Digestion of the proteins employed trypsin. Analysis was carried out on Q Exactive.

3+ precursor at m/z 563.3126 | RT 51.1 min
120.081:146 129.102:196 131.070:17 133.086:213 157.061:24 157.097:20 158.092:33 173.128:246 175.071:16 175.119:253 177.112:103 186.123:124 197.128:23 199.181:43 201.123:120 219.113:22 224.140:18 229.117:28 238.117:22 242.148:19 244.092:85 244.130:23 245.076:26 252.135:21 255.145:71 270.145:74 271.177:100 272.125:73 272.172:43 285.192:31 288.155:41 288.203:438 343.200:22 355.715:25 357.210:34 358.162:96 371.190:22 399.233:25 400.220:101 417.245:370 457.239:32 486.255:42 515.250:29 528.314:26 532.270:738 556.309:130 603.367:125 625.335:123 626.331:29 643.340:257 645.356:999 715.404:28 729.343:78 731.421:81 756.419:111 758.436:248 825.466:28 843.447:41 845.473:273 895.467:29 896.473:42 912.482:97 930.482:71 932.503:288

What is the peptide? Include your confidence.
1) GKVDGVSLSSLLDEIR (confidence 0.99)

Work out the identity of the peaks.
- 175.119: y1+ +R
- 288.203: y2+ +I
- 417.245: y3+ +E
- 532.270: y4+ +D
- 645.356: y5+ +L
- 758.436: y6+ +L
- 845.473: y7+ +S
- 932.503: y8+ +S
- 186.123: b2+ +GK
- 285.192: b3+ +V
- 400.220: b4+ +D
- 457.239: b5+ +G
- 556.309: b6+ +V
- 643.340: b7+ +S
- 756.419: b8+ +L
- 843.447: b9+ +S
- 930.482: b10+ +S
- 158.092: y1-NH3+
- 271.177: y2-NH3+
- 399.233: y3-H2O+
- 515.250: y4-NH3+
- 270.145: b6-NH3++
- 625.335: b7-H2O+
- 912.482: b10-H2O+
- 528.314: a6+
- 129.102: int. GV-CO
- 157.061: int. SS-H2O
- 157.097: int. GV
- 173.128: int. SL-CO
- 175.071: int. SS
- 201.123: int. SL
- 229.117: int. LD
- 244.130: int. GVS
- 245.076: int. DE
- 272.125: int. VDG
- 288.155: int. SLS
- 343.200: int. KVD
- 357.210: int. GVSL
- 358.162: int. LDE
- 371.190: int. VDGV

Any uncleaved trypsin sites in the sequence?
The missed-cleavage count is 1, with no cut after K2.

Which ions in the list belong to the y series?
y1, y2, y3, y4, y5, y6, y7 and y8.

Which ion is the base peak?
The ion y5+ accounts for m/z 645.356: the last 5 residues (LDEIR), charge 1+.

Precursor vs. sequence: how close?
Theoretical m/z 563.3123; mass error +0.4 ppm.